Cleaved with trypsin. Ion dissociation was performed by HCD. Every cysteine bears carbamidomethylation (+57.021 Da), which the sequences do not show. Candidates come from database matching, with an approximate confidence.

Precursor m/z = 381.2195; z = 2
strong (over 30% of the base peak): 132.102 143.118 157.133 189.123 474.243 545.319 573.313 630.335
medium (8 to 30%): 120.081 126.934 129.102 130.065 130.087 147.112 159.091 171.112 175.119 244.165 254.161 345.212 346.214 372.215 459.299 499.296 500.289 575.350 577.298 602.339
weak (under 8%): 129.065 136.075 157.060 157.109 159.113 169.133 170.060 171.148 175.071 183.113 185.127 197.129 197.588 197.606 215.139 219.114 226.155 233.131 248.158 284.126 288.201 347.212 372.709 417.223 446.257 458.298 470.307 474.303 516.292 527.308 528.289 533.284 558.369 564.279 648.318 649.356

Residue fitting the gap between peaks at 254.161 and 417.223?
A residue mass of 163.063, that of tyrosine (Y), matches the observed gap of 163.062.

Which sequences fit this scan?
RPYGVGL - 0.90

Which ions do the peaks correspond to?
{"y1": 132.102, "immonium Y": 136.075, "y2-H2O": 171.112, "y2": 189.123, "b2": 254.161, "y4": 345.212, "p-H2O++": 372.215, "p-NH3++": 372.709, "b3": 417.223, "b4": 474.243, "a5": 545.319, "b5": 573.313, "a6": 602.339, "b6": 630.335}

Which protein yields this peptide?
Proteasome subunit alpha type (Psma1, A0A2B4SQ00), residues 101 to 107.

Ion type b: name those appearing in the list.
b2, b3, b4, b5 and b6.

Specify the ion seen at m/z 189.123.
The ion y2 accounts for m/z 189.123: the last 2 residues (GL), charge 1+.

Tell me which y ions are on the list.
y1, y2 and y4.